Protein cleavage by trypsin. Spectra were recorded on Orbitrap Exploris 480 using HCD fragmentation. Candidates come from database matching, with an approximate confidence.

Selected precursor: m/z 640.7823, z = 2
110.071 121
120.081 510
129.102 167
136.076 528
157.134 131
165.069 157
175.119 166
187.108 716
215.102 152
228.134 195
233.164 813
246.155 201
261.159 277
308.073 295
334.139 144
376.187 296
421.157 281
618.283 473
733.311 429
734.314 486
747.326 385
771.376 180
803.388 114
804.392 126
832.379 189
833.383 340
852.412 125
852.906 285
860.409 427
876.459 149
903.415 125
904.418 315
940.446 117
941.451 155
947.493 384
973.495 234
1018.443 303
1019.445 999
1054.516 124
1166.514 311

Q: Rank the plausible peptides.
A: M[Oxidation]C[Carbamidomethyl]LLEGAEDAR (almost certain)

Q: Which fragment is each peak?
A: 175.119 y1, 246.155 y2, 308.073 b2, 421.157 b3, 618.283 y6, 747.326 y7, 860.409 y8, 973.495 y9
Likely interfering peptide: IFDAVDANNDGK/2 at m/z 639.80, with 261.159 b2, 376.187 b3, 733.311 y7, 832.379 y8, 903.415 y9, 1018.443 y10